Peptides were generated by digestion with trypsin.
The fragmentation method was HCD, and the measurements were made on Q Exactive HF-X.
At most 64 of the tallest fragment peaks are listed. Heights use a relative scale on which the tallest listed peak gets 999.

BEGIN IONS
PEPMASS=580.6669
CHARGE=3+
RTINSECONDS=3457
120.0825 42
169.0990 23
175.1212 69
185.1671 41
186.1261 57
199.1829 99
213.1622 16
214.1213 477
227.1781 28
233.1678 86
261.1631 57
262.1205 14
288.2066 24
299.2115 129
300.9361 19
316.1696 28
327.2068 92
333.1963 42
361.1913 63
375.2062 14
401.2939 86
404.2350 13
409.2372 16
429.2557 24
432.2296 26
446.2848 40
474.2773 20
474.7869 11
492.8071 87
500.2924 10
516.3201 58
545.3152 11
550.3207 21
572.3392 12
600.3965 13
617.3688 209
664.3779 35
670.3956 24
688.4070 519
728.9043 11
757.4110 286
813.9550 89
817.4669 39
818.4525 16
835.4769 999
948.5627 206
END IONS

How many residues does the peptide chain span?
Number of residues: 15.

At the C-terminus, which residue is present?
Arginine (R)

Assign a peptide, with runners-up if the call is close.
ILGEIDDIRDALLQR - confident

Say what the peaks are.
* 175.1212 = y1
* 492.8071 = y8++
* 550.3207 = y9++
* 664.3779 = y11++
* 728.9043 = y12++
* 757.4110 = y13++
* 813.9550 = y14++
* 227.1781 = b2
* 199.1829 = a2
Probable co-eluting peptide: GGVIFATDLLR/2 at m/z 581.34, with b3 214.1213, y2 288.2066, b4 327.2068, y3 401.2939, b5 474.2773, y4 516.3201, b6 545.3152, y5 617.3688, y6 688.4070, y7 835.4769, y8 948.5627